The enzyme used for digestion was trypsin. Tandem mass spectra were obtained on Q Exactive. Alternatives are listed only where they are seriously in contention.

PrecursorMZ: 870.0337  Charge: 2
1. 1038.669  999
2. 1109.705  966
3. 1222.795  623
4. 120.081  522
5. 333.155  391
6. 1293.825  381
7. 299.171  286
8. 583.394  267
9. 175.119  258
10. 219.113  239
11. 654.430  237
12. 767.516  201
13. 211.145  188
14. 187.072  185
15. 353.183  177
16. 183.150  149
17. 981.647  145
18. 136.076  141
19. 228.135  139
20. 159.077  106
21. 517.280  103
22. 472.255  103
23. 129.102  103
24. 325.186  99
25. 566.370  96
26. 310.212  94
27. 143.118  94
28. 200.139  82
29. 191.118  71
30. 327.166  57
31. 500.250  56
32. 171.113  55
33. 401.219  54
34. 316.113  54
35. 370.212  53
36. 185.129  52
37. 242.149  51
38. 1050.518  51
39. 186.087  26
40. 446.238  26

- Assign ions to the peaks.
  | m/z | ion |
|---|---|
| 175.12 | y1 +R |
| 583.39 | y5 |
| 654.43 | y6 +A |
| 767.52 | y7 +L |
| 981.65 | y9 +LT |
| 1038.67 | y10 +G |
| 1109.71 | y11 +A |
| 1222.80 | y12 +L |
| 1293.83 | y13 +A |
| 219.11 | b2 +FA |
| 333.16 | b3 +N |
| 446.24 | b4 +L |
| 517.28 | b5 +A |
| 566.37 | y5-NH3 |
| 500.25 | b5-NH3 |
| 191.12 | a2 |
| 143.12 | internal GL-CO |
| 171.11 | internal GL |
| 183.15 | internal PL-CO |
| 185.13 | internal LA |
| 186.09 | internal AN |
| 200.14 | internal NL-CO |
| 211.15 | internal PL |
| 228.14 | internal NL |
| 242.15 | internal LAG |
| 299.17 | internal ANL |
| 310.21 | internal PLV |
| 370.21 | internal ANLA |
| 120.08 | F immonium |

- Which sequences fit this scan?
  FANLALAGLTLAPLVVR, 99%

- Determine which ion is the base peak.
  Identity of m/z 1038.669: y10 - the last 10 residues (GLTLAPLVVR), charge 1+.